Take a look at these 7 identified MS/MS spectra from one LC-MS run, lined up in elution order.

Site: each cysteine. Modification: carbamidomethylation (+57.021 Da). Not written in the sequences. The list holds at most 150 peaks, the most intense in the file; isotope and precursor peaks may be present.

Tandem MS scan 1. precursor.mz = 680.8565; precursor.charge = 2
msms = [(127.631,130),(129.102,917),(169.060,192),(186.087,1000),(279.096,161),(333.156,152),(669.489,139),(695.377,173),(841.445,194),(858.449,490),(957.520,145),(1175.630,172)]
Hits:
* GQFAVYHAVSGPK - probable, 90%
Annotated peaks: 695.377 (y7) | 858.449 (y8) | 957.520 (y9) | 1175.630 (y11) | 186.087 (b2) | 333.156 (b3) | 129.102 (y1-H2O) | 169.060 (b2-NH3)

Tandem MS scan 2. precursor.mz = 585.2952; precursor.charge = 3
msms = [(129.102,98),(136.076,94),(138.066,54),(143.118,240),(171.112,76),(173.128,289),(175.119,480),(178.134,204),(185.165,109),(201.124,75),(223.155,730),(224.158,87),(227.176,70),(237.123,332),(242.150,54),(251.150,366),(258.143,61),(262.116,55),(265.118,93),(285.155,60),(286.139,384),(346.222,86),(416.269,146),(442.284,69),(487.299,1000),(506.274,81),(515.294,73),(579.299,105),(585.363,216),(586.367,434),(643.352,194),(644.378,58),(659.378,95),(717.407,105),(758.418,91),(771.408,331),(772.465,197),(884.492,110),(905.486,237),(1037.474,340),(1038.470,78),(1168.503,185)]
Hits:
* HRDLGIDDDMVAAAVR - probable, 90%
Annotated peaks: 175.119 (y1) | 487.299 (y5) | 717.407 (y7) | 579.299 (b5) | 1037.474 (b9) | 1168.503 (b10) | 242.150 (VAA internal) | 286.139 (DLG internal) | 1038.470 (b9 M+1)

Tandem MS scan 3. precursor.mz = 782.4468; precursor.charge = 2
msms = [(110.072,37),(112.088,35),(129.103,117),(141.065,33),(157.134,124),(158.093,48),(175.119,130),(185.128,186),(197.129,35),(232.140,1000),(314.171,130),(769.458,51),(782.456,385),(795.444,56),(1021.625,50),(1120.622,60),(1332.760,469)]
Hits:
* AIEIPRDLLPVDGR - probable, 90%
Annotated peaks: 175.119 (y1) | 232.140 (y2) | 769.458 (y7) | 185.128 (b2) | 314.171 (b3) | 795.444 (b7) | 1332.760 (b12) | 158.093 (y1-NH3) | 1120.622 (y10-NH3) | 157.134 (a2) | 197.129 (PV internal) | 112.088 (immonium R-NH3)

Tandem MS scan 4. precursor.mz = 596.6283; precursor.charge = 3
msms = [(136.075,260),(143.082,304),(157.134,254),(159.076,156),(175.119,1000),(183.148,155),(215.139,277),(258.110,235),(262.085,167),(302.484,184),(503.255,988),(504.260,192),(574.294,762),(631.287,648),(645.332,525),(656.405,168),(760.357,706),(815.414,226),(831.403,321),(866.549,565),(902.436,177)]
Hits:
* TCALNALAAAADAAGGVDR - secure, 99%
Annotated peaks: 175.119 (y1) | 503.255 (y5) | 574.294 (y6) | 645.332 (y7) | 760.357 (y8) | 831.403 (y9) | 902.436 (y10) | 262.085 (b2) | 631.287 (b6) | 815.414 (b8) | 143.082 (AA internal) | 258.110 (AAD internal) | 504.260 (y5 M+1)

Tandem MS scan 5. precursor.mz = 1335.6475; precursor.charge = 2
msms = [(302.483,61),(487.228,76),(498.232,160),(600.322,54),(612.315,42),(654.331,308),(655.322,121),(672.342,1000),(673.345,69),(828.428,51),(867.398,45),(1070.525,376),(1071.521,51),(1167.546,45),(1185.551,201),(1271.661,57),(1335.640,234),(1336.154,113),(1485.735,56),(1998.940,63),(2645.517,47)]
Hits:
* WTQAILDLMQAVDDSVPDPERDR - probable, 90%
Annotated peaks: 672.342 (y5) | 1070.525 (y9) | 1185.551 (y10) | 487.228 (b4) | 600.322 (b5) | 828.428 (b7) | 1271.661 (b11) | 1485.735 (b13) | 1998.940 (b18) | 654.331 (y5-H2O) | 655.322 (y5-NH3) | 867.398 (y7-NH3) | 1167.546 (y10-H2O) | 1335.640 (prec++) | 498.232 (DPER internal) | 673.345 (y5 M+1) | 1071.521 (y9 M+1)

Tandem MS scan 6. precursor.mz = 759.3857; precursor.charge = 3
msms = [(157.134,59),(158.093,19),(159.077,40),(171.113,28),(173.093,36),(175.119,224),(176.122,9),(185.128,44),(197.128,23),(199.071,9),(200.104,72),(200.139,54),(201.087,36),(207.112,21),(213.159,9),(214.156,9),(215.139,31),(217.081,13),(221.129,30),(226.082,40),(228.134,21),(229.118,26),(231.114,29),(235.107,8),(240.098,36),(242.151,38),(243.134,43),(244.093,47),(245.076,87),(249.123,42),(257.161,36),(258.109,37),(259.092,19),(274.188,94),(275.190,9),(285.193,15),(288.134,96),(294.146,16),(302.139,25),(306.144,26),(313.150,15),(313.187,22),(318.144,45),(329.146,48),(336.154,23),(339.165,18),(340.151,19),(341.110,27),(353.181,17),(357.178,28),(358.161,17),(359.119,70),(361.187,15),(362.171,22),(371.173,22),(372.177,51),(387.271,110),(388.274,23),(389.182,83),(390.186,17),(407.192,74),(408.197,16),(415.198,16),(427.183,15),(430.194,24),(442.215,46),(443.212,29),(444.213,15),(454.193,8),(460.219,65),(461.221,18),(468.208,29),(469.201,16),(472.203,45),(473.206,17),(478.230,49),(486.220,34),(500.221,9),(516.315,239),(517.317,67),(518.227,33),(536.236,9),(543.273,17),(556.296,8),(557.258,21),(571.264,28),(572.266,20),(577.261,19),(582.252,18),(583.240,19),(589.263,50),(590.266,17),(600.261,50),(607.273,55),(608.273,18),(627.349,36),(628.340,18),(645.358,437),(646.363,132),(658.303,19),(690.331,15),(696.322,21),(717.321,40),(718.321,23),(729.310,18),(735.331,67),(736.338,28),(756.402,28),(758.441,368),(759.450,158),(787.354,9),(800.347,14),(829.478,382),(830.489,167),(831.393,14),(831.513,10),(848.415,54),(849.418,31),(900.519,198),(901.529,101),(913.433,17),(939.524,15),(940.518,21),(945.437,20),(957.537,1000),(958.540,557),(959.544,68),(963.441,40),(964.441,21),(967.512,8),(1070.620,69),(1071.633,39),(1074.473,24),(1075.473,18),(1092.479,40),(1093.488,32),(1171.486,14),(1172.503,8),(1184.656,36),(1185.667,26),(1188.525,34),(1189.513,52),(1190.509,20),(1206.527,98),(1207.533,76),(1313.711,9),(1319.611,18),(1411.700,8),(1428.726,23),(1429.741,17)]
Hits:
* ASFTAEQLDENIGAALEEIVR - secure, 99%
Annotated peaks: 175.119 (y1) | 274.188 (y2) | 387.271 (y3) | 516.315 (y4) | 645.358 (y5) | 829.478 (y7) | 900.519 (y8) | 957.537 (y9) | 1070.620 (y10) | 1184.656 (y11) | 1313.711 (y12) | 1428.726 (y13) | 159.077 (b2) | 306.144 (b3) | 407.192 (b4) | 478.230 (b5) | 607.273 (b6) | 735.331 (b7) | 848.415 (b8) | 963.441 (b9) | 1092.479 (b10) | 1206.527 (b11) | 1319.611 (b12) | 158.093 (y1-NH3) | 257.161 (y2-NH3) | 627.349 (y5-H2O) | 939.524 (y9-H2O) | 940.518 (y9-NH3) | 1411.700 (y13-NH3) | 288.134 (b3-H2O) | 389.182 (b4-H2O) | 460.219 (b5-H2O) | 589.263 (b6-H2O) | 717.321 (b7-H2O) | 831.393 (b8-NH3) | 945.437 (b9-H2O) | 1074.473 (b10-H2O) | 1188.525 (b11-H2O) | 157.134 (AL-CO internal) | 171.113 (IG internal) | 173.093 (TA internal) | 185.128 (AL internal) | 200.104 (GAA internal) | 200.139 (NI-CO internal) | 201.087 (AE internal) | 207.112 (SF-CO internal) | 213.159 (IV internal) | 214.156 (QL-CO internal) | 215.139 (LE-CO internal) | 217.081 (DE-CO internal) | 221.129 (FT-CO internal) | 226.082 (EN-H2O internal) | 228.134 (NI internal) | 229.118 (LD internal) | 231.114 (FT-H2O internal) | 235.107 (SF internal) | 240.098 (EQ-H2O internal) | 242.151 (QL internal) | 243.134 (LE internal) | 244.093 (EN internal) | 245.076 (DE internal) | 249.123 (FT internal) | 258.109 (EQ internal) | 259.092 (EE internal) | 313.187 (IGAA internal) | 318.144 (SFT-H2O internal) | 329.146 (AEQ internal) | 336.154 (SFT internal) | 340.151 (LDE-H2O internal) | 341.110 (DEN-H2O internal) | 357.178 (QLD internal) | 358.161 (LDE internal) | 359.119 (DEN internal) | 372.177 (LEE internal) | 430.194 (TAEQ internal) | 443.212 (ALEE internal) | 472.203 (LDEN internal) | 486.220 (EQLD internal) | 176.122 (y1 M+1) | 275.190 (y2 M+1) | 388.274 (y3 M+1) | 390.186 (b4-H2O M+1) | 408.197 (b4 M+1) | 444.213 (ALEE internal M+1) | 461.221 (b5-H2O M+1) | 473.206 (LDEN internal M+1) | 517.317 (y4 M+1) | 590.266 (b6-H2O M+1) | 608.273 (b6 M+1) | 646.363 (y5 M+1) | 718.321 (b7-H2O M+1) | 736.338 (b7 M+1) | 830.489 (y7 M+1) | 849.418 (b8 M+1) | 901.529 (y8 M+1) | 958.540 (y9 M+1) | 959.544 (y9 M+2) | 964.441 (b9 M+1) | 1075.473 (b10-H2O M+1) | 1093.488 (b10 M+1) | 1185.667 (y11 M+1) | 1207.533 (b11 M+1) | 1429.741 (y13 M+1)

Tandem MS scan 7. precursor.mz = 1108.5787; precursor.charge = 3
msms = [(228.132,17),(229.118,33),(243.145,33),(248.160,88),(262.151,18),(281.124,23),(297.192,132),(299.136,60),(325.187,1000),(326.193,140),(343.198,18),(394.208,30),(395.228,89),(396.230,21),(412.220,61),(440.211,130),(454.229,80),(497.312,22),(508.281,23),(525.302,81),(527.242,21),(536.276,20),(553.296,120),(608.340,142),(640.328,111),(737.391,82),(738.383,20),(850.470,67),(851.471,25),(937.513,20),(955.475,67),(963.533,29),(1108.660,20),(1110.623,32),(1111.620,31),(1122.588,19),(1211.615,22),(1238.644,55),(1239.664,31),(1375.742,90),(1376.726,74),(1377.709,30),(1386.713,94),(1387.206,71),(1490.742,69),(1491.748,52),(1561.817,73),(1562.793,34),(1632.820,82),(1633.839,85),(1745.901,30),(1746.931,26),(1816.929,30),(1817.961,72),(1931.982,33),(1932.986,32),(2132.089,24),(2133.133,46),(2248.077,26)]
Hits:
* DIPQVPNSLLDSLDALAADHQFLLEGGVFTK - secure, 99%
Annotated peaks: 248.160 (y2) | 395.228 (y3) | 608.340 (y6) | 737.391 (y7) | 850.470 (y8) | 963.533 (y9) | 1110.623 (y10) | 1375.742 (y12) | 1490.742 (y13) | 1561.817 (y14) | 1632.820 (y15) | 1745.901 (y16) | 1816.929 (y17) | 1931.982 (y18) | 2132.089 (y20) | 229.118 (b2) | 454.229 (b4) | 553.296 (b5) | 1377.709 (y26-NH3++) | 536.276 (b5-NH3) | 525.302 (a5) | 281.124 (PNS-H2O internal) | 299.136 (PNS internal) | 325.187 (PQV internal) | 412.220 (PNSL internal) | 640.328 (PNSLLD internal) | 326.193 (PQV internal M+1) | 396.230 (y3 M+1) | 851.471 (y8 M+1) | 1111.620 (y10 M+1) | 1491.748 (y13 M+1) | 1932.986 (y18 M+1)

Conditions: Species: Microbacterium sp. Experimental condition: strain: HG3. The protease used was trypsin. Measured on Q Exactive HF.